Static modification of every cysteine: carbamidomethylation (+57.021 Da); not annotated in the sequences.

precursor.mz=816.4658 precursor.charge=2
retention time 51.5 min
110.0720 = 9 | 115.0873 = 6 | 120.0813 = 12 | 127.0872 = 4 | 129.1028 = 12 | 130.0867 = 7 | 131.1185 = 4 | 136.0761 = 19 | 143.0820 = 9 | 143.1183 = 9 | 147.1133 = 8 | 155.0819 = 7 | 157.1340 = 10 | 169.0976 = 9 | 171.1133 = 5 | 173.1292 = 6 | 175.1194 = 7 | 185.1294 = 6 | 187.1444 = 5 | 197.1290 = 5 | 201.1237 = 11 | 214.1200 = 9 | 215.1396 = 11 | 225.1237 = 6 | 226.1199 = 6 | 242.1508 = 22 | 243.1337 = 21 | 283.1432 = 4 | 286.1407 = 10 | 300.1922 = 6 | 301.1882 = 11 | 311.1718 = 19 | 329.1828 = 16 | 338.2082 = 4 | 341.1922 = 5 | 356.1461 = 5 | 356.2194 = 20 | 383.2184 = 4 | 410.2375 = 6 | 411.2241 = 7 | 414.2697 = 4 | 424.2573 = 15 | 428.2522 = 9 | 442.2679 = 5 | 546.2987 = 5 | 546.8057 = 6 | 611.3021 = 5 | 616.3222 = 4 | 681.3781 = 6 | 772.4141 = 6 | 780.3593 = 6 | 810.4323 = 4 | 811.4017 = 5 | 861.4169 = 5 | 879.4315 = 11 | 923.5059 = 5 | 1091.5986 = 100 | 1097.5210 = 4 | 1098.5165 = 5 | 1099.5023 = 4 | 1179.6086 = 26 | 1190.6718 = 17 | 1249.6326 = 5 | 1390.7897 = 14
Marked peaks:
175.1194 → y1
383.2184 → y3
681.3781 → y6
810.4323 → y7
923.5059 → y8
1091.5986 → y10
546.2987 → y10²⁺
1190.6718 → y11
1390.7897 → y13
242.1508 → b2
329.1828 → b3
442.2679 → b4
225.1237 → b2-NH3
311.1718 → b3-H2O
424.2573 → b4-H2O
301.1882 → a3
414.2697 → a4
157.1340 → internal-AL-CO
169.0976 → internal-PA
173.1292 → internal-SI-CO
185.1294 → internal-AL
197.1290 → internal-VP
201.1237 → internal-SI
215.1396 → internal-LE-CO
243.1337 → internal-LE
300.1922 → internal-SIV
338.2082 → internal-LEI-H2O
356.2194 → internal-LEI
411.2241 → internal-PALE
428.2522 → internal-QSIV
110.0720 → immonium H
546.8057 → y10²⁺ M+1
Best match: IQSIVPALEIANAHR - very high, 99%
Elemental formula: C72H122N22O21
Theoretical neutral mass: 1630.9155 Da
Intensity explained: 63%
Residues whose order the peaks leave open: I1-Q2, P6-A7, I10-N12, A13-H14

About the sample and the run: Species of origin: Homo sapiens. The technique used to fragment the peptides was HCD.